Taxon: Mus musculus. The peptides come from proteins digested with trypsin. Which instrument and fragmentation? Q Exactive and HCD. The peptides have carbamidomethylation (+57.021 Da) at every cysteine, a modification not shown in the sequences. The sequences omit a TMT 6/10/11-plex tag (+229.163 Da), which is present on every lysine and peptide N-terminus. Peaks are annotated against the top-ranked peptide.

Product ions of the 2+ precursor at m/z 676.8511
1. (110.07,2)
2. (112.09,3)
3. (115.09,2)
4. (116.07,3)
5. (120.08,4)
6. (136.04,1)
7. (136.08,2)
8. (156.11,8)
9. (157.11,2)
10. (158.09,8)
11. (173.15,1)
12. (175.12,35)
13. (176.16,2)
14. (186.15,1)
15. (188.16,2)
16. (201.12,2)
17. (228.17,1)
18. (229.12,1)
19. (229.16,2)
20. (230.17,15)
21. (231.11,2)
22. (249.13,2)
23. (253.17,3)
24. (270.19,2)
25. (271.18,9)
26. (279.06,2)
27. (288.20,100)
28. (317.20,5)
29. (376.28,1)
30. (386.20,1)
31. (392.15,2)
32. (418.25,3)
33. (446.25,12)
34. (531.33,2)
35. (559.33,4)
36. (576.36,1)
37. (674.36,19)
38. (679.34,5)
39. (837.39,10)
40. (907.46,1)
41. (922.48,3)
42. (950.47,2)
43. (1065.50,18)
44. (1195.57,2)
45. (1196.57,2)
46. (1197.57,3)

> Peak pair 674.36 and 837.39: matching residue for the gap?
The spacing comes out at 163.03. That corresponds to methionine (M) with dioxidation, residue mass 163.03.

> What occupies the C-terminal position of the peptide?
Arginine [R].

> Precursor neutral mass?
Neutral mass: 1351.688 Da; formula: (m/z − 1.00728) × 2.

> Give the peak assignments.
288.20	y2
175.12	y1
674.36	b4
1065.50	b7
230.17	cleaved tag
446.25	b2
837.39	b5
271.18	y2-NH3
158.09	y1-NH3
317.20	b1
679.34	y5
559.33	b3
418.25	a2
112.09	immonium R-NH3
922.48	a6
950.47	b6
392.15	int(LDM[Dioxidation])
201.12	int(LD-CO)
270.19	y2-H2O
279.06	int(DM[Dioxidation])
157.11	y1-H2O
531.33	a3
229.12	int(LD)
907.46	y7
386.20	y3-NH3

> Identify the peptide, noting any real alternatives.
SELDM[Dioxidation]LDIR, 90%